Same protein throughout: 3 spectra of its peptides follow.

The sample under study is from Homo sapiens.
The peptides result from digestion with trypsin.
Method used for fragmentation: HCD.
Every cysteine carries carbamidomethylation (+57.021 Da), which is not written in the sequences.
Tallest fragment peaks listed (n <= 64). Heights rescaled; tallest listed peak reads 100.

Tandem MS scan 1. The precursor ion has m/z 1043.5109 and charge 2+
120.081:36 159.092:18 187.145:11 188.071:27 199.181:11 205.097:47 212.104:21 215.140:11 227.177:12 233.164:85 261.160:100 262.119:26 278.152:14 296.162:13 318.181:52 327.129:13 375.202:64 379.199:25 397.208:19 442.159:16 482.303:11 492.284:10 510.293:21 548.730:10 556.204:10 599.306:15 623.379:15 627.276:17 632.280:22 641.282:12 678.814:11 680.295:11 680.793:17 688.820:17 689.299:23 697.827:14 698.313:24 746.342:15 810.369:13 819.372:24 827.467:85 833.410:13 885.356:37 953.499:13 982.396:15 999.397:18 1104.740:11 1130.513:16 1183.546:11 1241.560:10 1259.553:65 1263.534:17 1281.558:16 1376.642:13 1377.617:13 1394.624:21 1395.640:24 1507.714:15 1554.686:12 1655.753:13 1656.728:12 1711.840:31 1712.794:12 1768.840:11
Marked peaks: b2 = 261.160, a2 = 233.164, y7 = 827.467, b11 = 1259.553, b3 = 375.202, y2 = 318.181, y1 = 205.097, immonium F = 120.081, int FN = 262.119, b15-H2O^2 = 819.372, int NP = 212.104, int PPTTL = 510.293, int PPTT = 397.208, immonium W = 159.092, int PNDDGK = 627.276, b10 = 1130.513, int PNDD = 442.159, int PPTTLL = 623.379, int PPT-H2O = 278.152, int PPT = 296.162, int PND = 327.129, b15 = 1655.753, int LL = 227.177, int TL = 215.140, b12^2 = 678.814, int TL-CO = 187.145, b16 = 1768.840, int LL-CO = 199.181
Best candidate: LFNPNDDGKEEPPTTLLW, probability 99%

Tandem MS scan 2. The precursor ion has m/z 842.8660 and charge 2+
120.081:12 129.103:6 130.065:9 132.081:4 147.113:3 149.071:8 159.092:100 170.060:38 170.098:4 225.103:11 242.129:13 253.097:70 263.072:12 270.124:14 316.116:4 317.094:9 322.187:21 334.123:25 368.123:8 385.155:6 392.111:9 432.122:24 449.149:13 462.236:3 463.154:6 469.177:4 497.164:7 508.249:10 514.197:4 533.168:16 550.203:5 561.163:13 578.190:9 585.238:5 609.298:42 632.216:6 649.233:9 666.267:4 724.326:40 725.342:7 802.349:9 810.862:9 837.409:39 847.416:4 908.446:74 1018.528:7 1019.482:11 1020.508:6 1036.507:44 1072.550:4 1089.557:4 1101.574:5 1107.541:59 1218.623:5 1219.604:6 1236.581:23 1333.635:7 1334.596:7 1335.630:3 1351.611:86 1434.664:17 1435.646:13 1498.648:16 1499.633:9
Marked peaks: immonium W = 159.092, y12 = 1351.611, y8 = 908.446, y10 = 1107.541, y9 = 1036.507, y5 = 609.298, y6 = 724.326, y7 = 837.409, b2 = 334.123, y11 = 1236.581, y2 = 322.187, y13 = 1498.648, b2-CH4SO = 270.124, b3 = 449.149, immonium F = 120.081, int M(+15.99)D = 263.072, y9-NH3 = 1019.482, y4 = 508.249, b4 = 578.190, precursor-CH4SO^2 = 810.862, b5 = 649.233, int M(+15.99)DE = 392.111, y12-NH3 = 1334.596, int DEA = 316.116
Best candidate: WM(+15.99)DEAQALDTADRF, probability 99%

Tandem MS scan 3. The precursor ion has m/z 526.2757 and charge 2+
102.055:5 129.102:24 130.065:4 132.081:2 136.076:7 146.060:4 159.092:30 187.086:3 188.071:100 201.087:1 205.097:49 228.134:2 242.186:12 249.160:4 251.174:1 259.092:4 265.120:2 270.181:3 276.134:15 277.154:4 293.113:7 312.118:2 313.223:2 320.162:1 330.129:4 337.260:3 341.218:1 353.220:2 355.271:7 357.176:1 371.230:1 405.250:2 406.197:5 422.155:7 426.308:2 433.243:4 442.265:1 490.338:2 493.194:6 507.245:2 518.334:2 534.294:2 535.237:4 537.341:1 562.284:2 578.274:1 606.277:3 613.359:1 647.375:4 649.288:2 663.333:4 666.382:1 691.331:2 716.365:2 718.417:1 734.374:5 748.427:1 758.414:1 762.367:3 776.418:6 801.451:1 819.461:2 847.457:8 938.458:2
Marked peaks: y1 = 205.097, immonium W = 159.092, y2 = 276.134, b2 = 242.186, b7 = 847.457, int YEE = 422.155, immonium Y = 136.076, b3 = 355.271, b6 = 776.418, int YEEA = 493.194, immonium E = 102.055, int IYE = 406.197, int EEA = 330.129, int IYEE = 535.237, b5 = 647.375, b3-H2O = 337.260, y1-H2O = 187.086, int EEA-H2O = 312.118, b4 = 518.334, a7 = 819.461, y7 = 938.458, a4 = 490.338, int KIYE = 534.294, int KIY = 405.250, a6 = 748.427, b6-H2O = 758.414
Best candidate: LKIYEEAW, probability 99%

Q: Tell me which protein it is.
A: N-alpha-acetyltransferase 15, NatA auxiliary subunit (NAA15, Q9BXJ9).

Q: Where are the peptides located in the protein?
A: LKIYEEAW (277-284), LFNPNDDGKEEPPTTLLW (358-375), WMDEAQALDTADRF (430-443).

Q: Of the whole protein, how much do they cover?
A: The sequence coverage is 40 of 866 residues, equal to 5%.